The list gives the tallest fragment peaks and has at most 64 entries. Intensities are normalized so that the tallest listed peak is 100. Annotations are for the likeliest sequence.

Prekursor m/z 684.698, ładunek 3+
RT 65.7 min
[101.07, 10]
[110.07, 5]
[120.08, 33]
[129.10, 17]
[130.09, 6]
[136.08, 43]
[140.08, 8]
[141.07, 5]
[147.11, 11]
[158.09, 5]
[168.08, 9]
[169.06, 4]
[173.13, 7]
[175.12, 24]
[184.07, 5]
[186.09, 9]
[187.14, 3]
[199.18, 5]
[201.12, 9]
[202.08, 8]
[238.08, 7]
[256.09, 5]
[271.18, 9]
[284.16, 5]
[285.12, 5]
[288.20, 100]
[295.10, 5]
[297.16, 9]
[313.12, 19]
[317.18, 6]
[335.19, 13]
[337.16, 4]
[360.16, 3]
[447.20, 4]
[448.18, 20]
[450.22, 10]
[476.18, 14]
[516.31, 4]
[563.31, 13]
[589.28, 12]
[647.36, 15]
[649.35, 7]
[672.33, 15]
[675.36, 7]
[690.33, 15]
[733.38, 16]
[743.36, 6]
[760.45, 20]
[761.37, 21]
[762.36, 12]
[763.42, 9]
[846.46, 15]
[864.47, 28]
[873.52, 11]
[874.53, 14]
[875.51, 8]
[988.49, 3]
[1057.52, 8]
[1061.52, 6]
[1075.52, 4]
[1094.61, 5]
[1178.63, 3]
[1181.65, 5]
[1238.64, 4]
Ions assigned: y1 +K at 147.11; y3 +TS at 335.19; y4 +D at 450.22; y5 +L at 563.31; y7 +SI at 763.42; y8 +T at 864.47; y11 +NSL at 1178.63; b5 at 589.28; b6 +T at 690.33; b7 +A at 761.37; b9 +IN at 988.49; b10 +S at 1075.52; y1-H2O at 129.10; y1-NH3 at 130.09; y8-H2O at 846.46; b6-H2O at 672.33; b6-NH3^2 at 337.16; b7-H2O at 743.36; b10-H2O at 1057.52; imm(F) at 120.08
Leading candidate: NRGFNTAINSLTSILDTSK [0.50]; else NRGFNTAINSITSILDTSK [0.50]

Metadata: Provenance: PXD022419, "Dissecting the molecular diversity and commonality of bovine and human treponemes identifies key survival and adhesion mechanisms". Experimental condition: material: cell pellet. For digestion, trypsin was used. Measured on Q Exactive.